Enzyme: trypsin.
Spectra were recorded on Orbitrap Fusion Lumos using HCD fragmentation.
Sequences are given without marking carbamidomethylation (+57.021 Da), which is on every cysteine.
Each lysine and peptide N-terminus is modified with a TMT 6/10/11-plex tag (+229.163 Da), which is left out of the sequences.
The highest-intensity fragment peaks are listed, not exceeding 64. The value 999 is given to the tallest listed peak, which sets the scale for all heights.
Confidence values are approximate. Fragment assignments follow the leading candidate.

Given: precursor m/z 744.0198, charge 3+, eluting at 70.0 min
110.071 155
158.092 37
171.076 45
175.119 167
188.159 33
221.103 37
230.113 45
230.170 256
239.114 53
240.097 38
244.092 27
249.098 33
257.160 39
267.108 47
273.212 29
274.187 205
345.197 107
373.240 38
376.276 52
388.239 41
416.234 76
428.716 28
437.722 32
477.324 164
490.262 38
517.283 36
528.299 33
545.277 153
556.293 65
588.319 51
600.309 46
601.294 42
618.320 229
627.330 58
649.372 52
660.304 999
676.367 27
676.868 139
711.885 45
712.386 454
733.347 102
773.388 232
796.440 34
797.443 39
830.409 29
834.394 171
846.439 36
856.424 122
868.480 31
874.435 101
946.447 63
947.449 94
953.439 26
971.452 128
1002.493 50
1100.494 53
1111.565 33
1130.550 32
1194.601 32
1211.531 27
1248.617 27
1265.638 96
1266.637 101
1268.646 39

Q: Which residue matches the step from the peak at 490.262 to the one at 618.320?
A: The spacing comes out at 128.058. That corresponds to glutamine (Q), residue mass 128.059.

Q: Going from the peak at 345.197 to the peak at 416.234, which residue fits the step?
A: The observed gap, 71.037, agrees with the residue mass of alanine (A), 71.037.

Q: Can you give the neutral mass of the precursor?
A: Result 2229.038 Da; calc: (m/z − 1.00728) × 3.

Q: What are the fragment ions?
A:
y1 175.119
y2 274.187
y4 490.262
y5 618.320
y6 733.347
y7 834.394
y8 971.452
y9 1100.494
b1 345.197
b2 416.234
b3 545.277
b4 660.304
b5 773.388
b6 874.435
b7 1002.493
b8 1130.550
y1-NH3 158.092
y2-NH3 257.160
y5-H2O 600.309
y5-NH3 601.294
y8-H2O 953.439
y10-NH3 1211.531
b6-H2O 856.424
a2 388.239
a3 517.283
a6 846.439
internal-HT-H2O 221.103
internal-TQ 230.113
internal-HT 239.114
internal-DQ 244.092
internal-EH-H2O 249.098
internal-EH 267.108
imm H 110.071
cleaved tag 230.170

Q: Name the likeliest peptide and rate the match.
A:
#1 DAEDLTQQEHTDQSEVR (almost certain, 99%)

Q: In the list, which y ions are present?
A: y1, y2, y4, y5, y6, y7, y8 and y9.

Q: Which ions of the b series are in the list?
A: b1, b2, b3, b4, b5, b6, b7 and b8.

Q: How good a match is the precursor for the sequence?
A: That is an error of +1.2 ppm, since the calculated m/z is 744.0189.